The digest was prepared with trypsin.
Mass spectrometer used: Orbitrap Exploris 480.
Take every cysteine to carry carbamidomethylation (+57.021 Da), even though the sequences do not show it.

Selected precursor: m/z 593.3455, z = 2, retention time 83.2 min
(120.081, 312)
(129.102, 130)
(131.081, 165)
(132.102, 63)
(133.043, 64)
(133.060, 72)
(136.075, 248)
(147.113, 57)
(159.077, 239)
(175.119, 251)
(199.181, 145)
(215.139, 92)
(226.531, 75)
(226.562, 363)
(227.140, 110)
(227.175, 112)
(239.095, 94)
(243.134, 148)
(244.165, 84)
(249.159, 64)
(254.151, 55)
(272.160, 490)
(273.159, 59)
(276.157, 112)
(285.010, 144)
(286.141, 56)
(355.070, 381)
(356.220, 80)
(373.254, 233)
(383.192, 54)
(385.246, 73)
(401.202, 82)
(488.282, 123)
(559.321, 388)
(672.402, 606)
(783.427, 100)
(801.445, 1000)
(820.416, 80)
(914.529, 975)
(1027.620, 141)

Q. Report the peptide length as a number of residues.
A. Residues: 11.

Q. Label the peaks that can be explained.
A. 131.081: a2; 159.077: b2; 175.119: y1; 199.181: internal-IL-CO; 215.139: internal-LE-CO; 227.175: internal-IL; 243.134: internal-LE; 244.165: a3; 254.151: b3-H2O; 272.160: b3; 286.141: internal-ADV; 356.220: internal-ILE; 373.254: y3; 385.246: b4; 488.282: y4; 559.321: y5; 672.402: y6; 783.427: y7-H2O; 801.445: y7; 914.529: y8; 1027.620: y9

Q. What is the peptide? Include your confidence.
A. SAILELADVVR
How sure: 0.99

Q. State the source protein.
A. DUF47 domain-containing protein (CBS1_01935, A0ABX5QQA6), residues 118 to 128.

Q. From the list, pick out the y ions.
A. y1, y3, y4, y5, y6, y7, y8 and y9.